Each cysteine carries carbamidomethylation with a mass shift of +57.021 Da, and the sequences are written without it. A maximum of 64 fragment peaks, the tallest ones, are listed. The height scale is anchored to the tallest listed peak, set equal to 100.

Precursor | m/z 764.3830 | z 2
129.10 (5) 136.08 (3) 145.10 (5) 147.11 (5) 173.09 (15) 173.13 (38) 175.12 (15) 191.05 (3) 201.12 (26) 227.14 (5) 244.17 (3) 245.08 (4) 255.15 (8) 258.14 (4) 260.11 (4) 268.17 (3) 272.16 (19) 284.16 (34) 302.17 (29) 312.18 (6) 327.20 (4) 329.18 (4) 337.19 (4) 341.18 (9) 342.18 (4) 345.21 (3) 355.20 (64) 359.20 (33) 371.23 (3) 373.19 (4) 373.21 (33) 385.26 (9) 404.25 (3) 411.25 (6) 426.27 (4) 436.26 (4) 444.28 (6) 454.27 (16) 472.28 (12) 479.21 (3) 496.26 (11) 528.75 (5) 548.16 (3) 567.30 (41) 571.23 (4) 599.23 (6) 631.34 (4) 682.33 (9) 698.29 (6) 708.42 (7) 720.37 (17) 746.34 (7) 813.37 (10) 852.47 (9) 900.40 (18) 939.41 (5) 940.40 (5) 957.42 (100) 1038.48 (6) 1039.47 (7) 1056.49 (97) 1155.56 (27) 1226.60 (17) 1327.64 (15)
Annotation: y1 (175.12), y3 (359.20), y4 (496.26), y5 (567.30), y6 (682.33), y7 (813.37), y8 (900.40), y9 (957.42), y9 2+ (479.21), y10 (1056.49), y10 2+ (528.75), y11 (1155.56), y12 (1226.60), y13 (1327.64), b2 (201.12), b3 (302.17), b4 (373.21), b5 (472.28), y3-NH3 (342.18), y9-H2O (939.41), y9-NH3 (940.40), y10-H2O (1038.48), y10-NH3 (1039.47), b3-H2O (284.16), b4-H2O (355.20), b5-H2O (454.27), a2 (173.13), a4 (345.21), a5 (444.28), int TA-CO (145.10), int TA (173.09), int TAV (272.16), int AVVG (327.20), int TAVV (371.23)
Ranked matches:
  SITAVVGSMDAHPSR, probability 99%
Modified residues: none | Formula: C63H106N20O22S | Monoisotopic mass: 1526.7511 Da | Precursor error: +0.2 ppm | From protein: Protein argonaute-1 (AGO1, Q9UL18) | Residues: 608-622 | Protein's organism: Homo sapiens | Order not fixed by the main ion series: S1-I2, P13-S14

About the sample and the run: Species: Homo sapiens. Sample conditions: clinical group: histologically normal; time: adult; material: CD4+ T cells; extract: basic reversed-phase peptide fractionation; method: basic reversed-phase fractionation, LTQ Orbitrap Elite; fraction: 11. MS2 fragmentation method: HCD.